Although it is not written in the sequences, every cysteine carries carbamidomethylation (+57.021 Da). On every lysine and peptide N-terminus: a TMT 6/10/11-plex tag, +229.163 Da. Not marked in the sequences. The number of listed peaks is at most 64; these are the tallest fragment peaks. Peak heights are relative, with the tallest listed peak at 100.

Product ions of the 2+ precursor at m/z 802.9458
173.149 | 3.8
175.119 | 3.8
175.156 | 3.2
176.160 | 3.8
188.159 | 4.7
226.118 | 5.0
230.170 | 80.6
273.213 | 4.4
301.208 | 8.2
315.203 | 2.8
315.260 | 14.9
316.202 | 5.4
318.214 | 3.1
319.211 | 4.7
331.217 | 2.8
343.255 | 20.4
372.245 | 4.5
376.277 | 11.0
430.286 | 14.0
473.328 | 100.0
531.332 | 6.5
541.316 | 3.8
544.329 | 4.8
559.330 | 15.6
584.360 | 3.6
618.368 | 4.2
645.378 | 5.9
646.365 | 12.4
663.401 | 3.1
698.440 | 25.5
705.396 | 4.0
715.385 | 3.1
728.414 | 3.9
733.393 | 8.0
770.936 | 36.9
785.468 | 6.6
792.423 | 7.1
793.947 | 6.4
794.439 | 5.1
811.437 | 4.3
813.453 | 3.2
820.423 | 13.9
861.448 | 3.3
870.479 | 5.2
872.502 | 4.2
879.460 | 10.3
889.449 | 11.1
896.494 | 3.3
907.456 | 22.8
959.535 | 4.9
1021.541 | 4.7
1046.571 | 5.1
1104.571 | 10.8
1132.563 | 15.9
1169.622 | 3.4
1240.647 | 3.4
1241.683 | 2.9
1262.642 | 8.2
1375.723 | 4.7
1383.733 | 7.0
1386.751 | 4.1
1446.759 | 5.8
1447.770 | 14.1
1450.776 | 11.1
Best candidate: LSESSSSPQPK (very high, 99%)
Modifications: only the fixed ones
Chemical formula: C63[13C]8H119N15[15N]2O24
Theoretical neutral mass: 1603.8823 Da
Mass error: -3.3 ppm
Explained intensity: 70%
Bond coverage: 9 of 10
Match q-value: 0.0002
Species: Mus musculus
Labelled peaks:
mz,ion
376.28,y1
473.33,y2
698.44,y4
785.47,y5
872.50,y6
959.54,y7
1046.57,y8
1262.64,y10
343.26,b1
430.29,b2
559.33,b3
646.37,b4
733.39,b5
820.42,b6
907.46,b7
1132.56,b9
584.36,y3-17
541.32,b3-18
715.39,b5-18
889.45,b7-18
315.26,a1
531.33,a3
618.37,a4
705.40,a5
879.46,a7
1104.57,a9
793.95,prec-18^2
794.44,prec-17^2
226.12,int. PQ
230.17,intact tag

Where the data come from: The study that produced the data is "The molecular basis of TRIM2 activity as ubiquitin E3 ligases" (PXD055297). Organisms in this study: Homo sapiens and Mus musculus. Sample conditions: method: TMT isobaric labelling, high pH reversed-phase fractionation, nanoLC-MS/MS DDA; fraction: fraction 10. Digestion was done with trypsin. Note that fragmentation was by HCD.